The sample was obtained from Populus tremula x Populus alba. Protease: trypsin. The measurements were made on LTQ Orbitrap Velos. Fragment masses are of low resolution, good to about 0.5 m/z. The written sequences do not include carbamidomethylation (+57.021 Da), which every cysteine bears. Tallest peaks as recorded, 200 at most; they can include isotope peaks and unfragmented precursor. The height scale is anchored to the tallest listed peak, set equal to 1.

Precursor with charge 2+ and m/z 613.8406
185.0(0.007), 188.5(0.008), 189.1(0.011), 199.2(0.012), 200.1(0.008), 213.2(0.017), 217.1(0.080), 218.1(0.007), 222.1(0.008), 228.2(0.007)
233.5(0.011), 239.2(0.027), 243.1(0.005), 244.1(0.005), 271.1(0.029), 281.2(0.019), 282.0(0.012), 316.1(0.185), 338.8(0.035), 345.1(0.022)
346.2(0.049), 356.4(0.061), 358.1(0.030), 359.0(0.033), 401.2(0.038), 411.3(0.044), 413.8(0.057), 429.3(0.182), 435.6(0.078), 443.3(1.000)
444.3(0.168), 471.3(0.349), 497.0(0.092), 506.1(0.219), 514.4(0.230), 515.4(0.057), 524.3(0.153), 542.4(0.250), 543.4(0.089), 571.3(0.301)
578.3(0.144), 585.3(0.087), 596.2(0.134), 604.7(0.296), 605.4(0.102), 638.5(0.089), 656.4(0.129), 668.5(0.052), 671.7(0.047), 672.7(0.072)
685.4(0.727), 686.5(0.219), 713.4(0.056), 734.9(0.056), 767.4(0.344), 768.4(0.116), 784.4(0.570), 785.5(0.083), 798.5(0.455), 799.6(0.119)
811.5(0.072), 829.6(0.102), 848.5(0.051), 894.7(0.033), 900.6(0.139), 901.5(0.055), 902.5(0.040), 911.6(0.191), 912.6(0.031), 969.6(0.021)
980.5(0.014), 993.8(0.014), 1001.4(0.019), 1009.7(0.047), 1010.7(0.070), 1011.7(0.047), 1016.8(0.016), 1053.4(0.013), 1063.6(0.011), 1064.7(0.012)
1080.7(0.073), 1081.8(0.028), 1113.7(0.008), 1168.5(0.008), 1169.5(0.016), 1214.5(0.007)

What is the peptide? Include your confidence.
SEVLLNGAPQAK
Estimated probability: 99%

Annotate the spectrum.
b2 (217.1); b3 (316.1); y3 (346.2); a4 (401.2); b4-H2O (411.3); b4 (429.3); y4 (443.3); y4 isotope (444.3); y10++ (506.1); y5 (514.4); y5 isotope (515.4); b5-H2O (524.3); b5 (542.4); b5 isotope (543.4); y6 (571.3); prec-H2O++ (604.7); b6-H2O (638.5); b6 (656.4); y7-NH3 (668.5); y7 (685.4); y7 isotope (686.5); b7 (713.4); b8-NH3 (767.4); b8-NH3 isotope (768.4); b8 (784.4); b8 isotope (785.5); y8 (798.5); y8 isotope (799.6); y9-NH3 (894.7); y9 (911.6); y9 isotope (912.6); b10 (1009.7); y10 (1010.7); y10 isotope (1011.7); b11 (1080.7); b11 isotope (1081.8)

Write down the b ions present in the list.
b2, b3, b4, b5, b6, b7, b8, b10 and b11.

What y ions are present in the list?
y3, y4, y5, y6, y7, y8, y9 and y10.

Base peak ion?
m/z 443.3 is y4: the last 4 residues (PQAK), charge 1+.